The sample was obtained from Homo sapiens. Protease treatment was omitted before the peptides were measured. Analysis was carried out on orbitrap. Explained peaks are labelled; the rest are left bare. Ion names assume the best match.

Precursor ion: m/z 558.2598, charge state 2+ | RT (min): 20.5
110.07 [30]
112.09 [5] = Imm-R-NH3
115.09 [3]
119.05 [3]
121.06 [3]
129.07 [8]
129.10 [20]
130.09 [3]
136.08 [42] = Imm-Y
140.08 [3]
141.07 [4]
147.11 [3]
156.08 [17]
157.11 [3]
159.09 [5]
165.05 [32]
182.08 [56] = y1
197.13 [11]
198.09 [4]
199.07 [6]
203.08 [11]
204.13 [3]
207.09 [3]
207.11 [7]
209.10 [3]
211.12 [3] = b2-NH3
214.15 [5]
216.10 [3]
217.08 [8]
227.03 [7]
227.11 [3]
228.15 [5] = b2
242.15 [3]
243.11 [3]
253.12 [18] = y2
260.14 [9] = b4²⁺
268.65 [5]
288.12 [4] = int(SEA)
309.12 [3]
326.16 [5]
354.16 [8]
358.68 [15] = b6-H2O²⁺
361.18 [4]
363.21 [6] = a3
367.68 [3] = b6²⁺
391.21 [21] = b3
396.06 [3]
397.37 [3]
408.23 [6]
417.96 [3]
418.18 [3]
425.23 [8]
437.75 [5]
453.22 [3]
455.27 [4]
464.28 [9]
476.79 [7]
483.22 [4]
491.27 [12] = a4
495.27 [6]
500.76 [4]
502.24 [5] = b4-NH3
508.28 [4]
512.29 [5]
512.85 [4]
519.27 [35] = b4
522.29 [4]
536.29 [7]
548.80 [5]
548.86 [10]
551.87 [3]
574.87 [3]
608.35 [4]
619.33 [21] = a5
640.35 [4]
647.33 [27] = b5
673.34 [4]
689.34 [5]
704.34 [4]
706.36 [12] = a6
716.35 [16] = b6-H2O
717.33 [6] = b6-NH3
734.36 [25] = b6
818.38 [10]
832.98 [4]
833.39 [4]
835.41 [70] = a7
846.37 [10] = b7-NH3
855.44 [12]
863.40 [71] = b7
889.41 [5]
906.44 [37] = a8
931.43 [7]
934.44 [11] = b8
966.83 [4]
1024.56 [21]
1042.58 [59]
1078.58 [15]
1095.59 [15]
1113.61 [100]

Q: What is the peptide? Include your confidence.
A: RAYQQSEAY (99%)
Likely co-fragmented peptide: QLRNQIRDA [z=2] - b2 242.15, y3 361.18, b4 512.29, b5 640.35, b8 1024.56